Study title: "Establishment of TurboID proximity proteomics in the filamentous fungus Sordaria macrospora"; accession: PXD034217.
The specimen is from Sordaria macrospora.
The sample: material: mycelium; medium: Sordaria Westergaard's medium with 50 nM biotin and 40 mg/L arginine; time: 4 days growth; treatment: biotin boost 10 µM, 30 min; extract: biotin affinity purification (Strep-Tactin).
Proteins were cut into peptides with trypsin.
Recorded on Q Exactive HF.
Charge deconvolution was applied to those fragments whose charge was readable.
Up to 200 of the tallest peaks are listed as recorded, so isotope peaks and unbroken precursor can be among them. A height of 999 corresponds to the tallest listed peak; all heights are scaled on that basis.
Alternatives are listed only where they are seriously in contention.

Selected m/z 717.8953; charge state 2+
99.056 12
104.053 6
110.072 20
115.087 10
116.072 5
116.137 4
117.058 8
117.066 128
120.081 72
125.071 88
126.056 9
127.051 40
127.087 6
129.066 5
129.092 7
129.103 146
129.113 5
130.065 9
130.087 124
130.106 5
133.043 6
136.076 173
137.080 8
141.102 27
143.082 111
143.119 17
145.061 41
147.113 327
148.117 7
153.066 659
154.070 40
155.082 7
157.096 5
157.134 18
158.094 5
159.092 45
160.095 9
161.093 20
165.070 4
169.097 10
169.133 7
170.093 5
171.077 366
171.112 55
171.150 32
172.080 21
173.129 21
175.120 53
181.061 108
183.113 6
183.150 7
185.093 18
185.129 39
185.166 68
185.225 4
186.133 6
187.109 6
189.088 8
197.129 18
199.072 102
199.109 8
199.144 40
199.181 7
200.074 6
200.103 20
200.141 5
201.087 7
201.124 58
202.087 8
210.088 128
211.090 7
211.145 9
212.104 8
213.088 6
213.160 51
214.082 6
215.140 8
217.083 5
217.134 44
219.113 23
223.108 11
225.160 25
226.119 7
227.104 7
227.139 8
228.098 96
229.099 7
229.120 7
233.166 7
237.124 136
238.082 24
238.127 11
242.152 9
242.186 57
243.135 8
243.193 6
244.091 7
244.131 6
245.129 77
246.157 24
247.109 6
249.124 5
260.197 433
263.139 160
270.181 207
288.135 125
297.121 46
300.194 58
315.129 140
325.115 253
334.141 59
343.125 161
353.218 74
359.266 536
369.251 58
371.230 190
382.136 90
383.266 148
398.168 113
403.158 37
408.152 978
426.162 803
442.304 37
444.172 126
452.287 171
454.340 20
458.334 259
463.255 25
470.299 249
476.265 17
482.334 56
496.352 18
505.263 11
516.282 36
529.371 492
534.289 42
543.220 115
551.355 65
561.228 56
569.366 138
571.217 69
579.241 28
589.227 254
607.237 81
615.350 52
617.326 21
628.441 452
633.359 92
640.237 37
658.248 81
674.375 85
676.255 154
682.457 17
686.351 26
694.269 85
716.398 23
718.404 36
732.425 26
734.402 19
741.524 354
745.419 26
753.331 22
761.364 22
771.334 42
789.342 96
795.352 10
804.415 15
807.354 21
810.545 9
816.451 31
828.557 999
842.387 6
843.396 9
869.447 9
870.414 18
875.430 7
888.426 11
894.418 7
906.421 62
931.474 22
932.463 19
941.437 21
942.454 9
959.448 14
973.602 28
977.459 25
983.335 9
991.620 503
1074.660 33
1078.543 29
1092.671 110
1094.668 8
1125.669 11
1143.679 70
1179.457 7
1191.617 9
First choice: [Gln->pyro-Glu]-QSGSTYSLVAVVLK, 99%
PTMs: cyclisation to pyroglutamate on the N-terminus | Chemical formula: C65H107N15O21 | Calculated mass: 1433.7766 Da | Mass error: -0.4 ppm | Residues whose order the peaks leave open: Q1-S2, G3-S4
What each peak is:
828.557 y8
426.162 b5-H2O
359.266 y3
991.620 y9
529.371 y5
628.441 y6
260.197 y2
171.077 a2
741.524 y7
147.113 y1
458.334 y4
589.227 b6-H2O
325.115 b4-H2O
270.181 internal VAV
371.230 internal SLVA
136.076 imm. Y
343.125 b4
676.255 b7-H2O
383.266 internal LVAV
129.103 y1-H2O
315.129 a4
117.066 internal SG-CO
444.172 b5
130.087 y1-NH3
1092.671 y10
181.061 b2-H2O
199.072 b2
228.098 a3
789.342 b8-H2O
694.269 b7
607.237 b6
185.166 internal LV-CO
906.421 b9
300.194 internal SLV
201.124 internal SL
369.251 internal VAVV
242.186 y2-H2O
171.112 internal VA
213.160 internal LV
145.061 internal SG
127.051 internal SG-H2O
199.144 internal VV
1074.660 y10-H2O
171.150 internal VV-CO
973.602 y9-H2O
579.241 a6
463.255 internal YSLV
977.459 b10
238.082 b3-H2O
173.129 internal SL-CO
807.354 b8
172.080 a2 isotope
161.093 internal ST-CO
143.119 internal VA-CO
959.448 b10-H2O
810.545 y8-H2O
189.088 internal ST
137.080 imm. Y isotope
148.117 y1 isotope
183.113 internal SL-H2O